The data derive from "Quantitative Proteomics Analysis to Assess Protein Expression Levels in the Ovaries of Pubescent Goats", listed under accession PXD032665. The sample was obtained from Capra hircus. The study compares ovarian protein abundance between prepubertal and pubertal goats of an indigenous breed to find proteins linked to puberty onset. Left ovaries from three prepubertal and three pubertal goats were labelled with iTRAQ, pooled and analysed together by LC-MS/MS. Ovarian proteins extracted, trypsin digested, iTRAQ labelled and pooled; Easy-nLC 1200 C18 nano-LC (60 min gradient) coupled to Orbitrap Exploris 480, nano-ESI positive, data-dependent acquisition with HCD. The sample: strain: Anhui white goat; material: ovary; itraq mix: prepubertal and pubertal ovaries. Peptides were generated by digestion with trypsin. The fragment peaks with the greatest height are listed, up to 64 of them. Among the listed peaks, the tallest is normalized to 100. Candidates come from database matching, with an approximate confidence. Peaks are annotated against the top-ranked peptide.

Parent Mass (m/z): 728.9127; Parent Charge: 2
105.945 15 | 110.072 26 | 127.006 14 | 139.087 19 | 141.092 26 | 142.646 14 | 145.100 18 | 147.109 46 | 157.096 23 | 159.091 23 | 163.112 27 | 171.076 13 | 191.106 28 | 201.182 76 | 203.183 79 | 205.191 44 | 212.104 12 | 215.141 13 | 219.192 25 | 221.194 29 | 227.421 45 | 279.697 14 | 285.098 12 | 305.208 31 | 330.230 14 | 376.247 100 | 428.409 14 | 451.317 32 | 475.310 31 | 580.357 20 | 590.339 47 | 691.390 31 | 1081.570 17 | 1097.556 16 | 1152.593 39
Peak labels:
mz,ion
451.32,y1
580.36,y2
1081.57,y6
376.25,b1
475.31,b2
590.34,b3
691.39,b4
159.09,Imm-W
305.21,tag ion
Sequence: (+304.21)-AVDTWEK(+304.21)
Assignment confidence: very high
Modifications: an iTRAQ 8-plex tag on the N-terminus and an iTRAQ 8-plex tag on K7
Formula: C52[13C]14H105N15[15N]2O19